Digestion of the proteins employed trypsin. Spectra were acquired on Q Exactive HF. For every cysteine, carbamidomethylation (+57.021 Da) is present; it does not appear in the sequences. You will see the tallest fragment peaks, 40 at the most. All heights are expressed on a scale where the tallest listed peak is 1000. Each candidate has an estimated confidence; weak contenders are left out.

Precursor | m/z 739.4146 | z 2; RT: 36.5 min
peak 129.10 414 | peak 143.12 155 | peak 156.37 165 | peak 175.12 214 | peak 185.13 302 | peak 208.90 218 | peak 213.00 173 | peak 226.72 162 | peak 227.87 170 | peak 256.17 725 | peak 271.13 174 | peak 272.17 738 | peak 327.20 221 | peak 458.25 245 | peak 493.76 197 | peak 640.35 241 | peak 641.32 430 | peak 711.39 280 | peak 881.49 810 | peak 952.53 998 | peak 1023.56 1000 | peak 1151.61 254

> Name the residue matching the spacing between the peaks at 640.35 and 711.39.
Observed 71.04, residue mass 71.04, matched to alanine (A).

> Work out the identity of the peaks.
175.12 is y1 +R, 640.35 is y6, 711.39 is y7 +A, 881.49 is y9 +GL, 952.53 is y10 +A, 1023.56 is y11 +A, 1151.61 is y12 +Q, 185.13 is b2 +LA, 256.17 is b3 +A, 327.20 is b4 +A

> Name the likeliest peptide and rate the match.
- LAAAQAAGLAAAHSVR | 99%

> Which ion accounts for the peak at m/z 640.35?
Assignment for m/z 640.35: y6, i.e. the last 6 residues (AAHSVR), charge 1+.

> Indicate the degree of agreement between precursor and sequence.
We calculate m/z 739.4153, so the error is -1.0 ppm.

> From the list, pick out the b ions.
b2, b3 and b4.